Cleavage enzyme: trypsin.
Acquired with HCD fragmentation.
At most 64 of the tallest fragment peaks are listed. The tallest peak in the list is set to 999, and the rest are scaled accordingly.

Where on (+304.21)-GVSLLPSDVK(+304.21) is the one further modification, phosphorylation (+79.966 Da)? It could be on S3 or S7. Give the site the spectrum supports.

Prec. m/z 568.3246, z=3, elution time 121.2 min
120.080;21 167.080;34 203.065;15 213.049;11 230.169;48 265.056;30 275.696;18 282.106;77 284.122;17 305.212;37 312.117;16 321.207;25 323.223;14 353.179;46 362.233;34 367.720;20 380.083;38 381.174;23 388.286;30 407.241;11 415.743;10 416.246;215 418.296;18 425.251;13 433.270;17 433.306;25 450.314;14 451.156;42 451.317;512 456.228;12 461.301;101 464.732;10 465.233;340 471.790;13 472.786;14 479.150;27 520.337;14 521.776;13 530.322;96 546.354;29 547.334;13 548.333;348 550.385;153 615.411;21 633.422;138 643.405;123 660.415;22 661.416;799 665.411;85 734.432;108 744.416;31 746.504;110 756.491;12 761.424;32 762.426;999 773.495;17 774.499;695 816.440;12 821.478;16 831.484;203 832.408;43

Site assignment: S7 ((+304.21)-GVSLLPS(+79.97)DVK(+304.21)). A modification at S7 accounts for b3 at 548.333, b4 at 661.416 and b5 at 774.499, whereas one at S3 does not.

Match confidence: 99%
Peak assignments: 265.06 int PS(+79.97); 275.70 y2^2+; 305.21 whole tag; 362.23 b1; 367.72 y4-H3PO4^2+; 380.08 int PS(+79.97)D; 416.25 y5-H3PO4^2+; 433.31 a2; 451.32 y1; 456.23 y5-H2O^2+; 461.30 b2; 465.23 y5^2+; 472.79 y6-H3PO4^2+; 479.15 int PS(+79.97)DV; 520.34 a3; 521.78 y6^2+; 530.32 b3-H2O; 548.33 b3; 550.39 y2; 633.42 a4; 643.41 b4-H2O; 661.42 b4; 665.41 y3; 734.43 y4-H3PO4; 746.50 a5; 756.49 b5-H2O; 774.50 b5; 831.48 y5-H3PO4; 832.41 y4